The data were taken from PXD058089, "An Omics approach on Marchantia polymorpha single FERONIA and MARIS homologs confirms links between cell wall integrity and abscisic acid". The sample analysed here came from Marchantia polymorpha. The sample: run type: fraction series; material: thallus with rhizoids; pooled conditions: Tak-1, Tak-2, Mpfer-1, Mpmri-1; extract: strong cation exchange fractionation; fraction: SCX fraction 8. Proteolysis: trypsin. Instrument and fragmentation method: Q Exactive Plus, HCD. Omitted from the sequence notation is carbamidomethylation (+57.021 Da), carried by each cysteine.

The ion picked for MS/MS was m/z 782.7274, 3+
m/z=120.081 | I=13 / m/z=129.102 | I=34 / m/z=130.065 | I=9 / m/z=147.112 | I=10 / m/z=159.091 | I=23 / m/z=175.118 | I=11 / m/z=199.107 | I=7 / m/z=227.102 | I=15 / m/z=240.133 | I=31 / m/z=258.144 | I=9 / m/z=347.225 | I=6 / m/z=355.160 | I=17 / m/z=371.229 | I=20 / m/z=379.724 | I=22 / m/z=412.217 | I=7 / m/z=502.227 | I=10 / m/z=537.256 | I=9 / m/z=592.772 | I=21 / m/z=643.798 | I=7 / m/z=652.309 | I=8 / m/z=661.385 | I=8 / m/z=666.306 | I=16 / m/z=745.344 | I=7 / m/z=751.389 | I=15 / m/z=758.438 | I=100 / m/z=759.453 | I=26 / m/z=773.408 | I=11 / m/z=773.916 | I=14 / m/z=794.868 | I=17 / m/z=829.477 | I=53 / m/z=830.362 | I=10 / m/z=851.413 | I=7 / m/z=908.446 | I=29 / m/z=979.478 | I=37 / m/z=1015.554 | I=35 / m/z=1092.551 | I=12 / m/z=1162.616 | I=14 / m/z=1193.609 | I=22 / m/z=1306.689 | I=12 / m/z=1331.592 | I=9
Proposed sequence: GEKKEEEPEQFWAPSQVTVK
Probability: 90%
Formula: C105H160N26O35 | Calculated mass: 2345.1539 Da | Precursor error: +2.7 ppm | Stretches of unproven order: G1-Q10, S15-V17, T18-V19
Peak annotations: 120.08 -> immonium F, 129.10 -> y1-18, 147.11 -> y1, 159.09 -> immonium W, 199.11 -> int(EP-28), 227.10 -> int(EP), 347.23 -> y3, 355.16 -> int(PEQ), 379.72 -> y7^2+, 412.22 -> int(PSQV), 502.23 -> int(PEQF), 592.77 -> b10^2+, 661.39 -> y6, 666.31 -> b11^2+, 758.44 -> y7, 794.87 -> b13^2+, 829.48 -> y8, 1015.55 -> y9, 1162.62 -> y10, 1331.59 -> b11
Probable second peptide in the scan: EKITLAGGDEYIVR (2+, m/z 782.42): 175.12 -> y1, 258.14 -> b2, 371.23 -> b3, 908.45 -> y8, 979.48 -> y9, 1193.61 -> y11, 1306.69 -> y12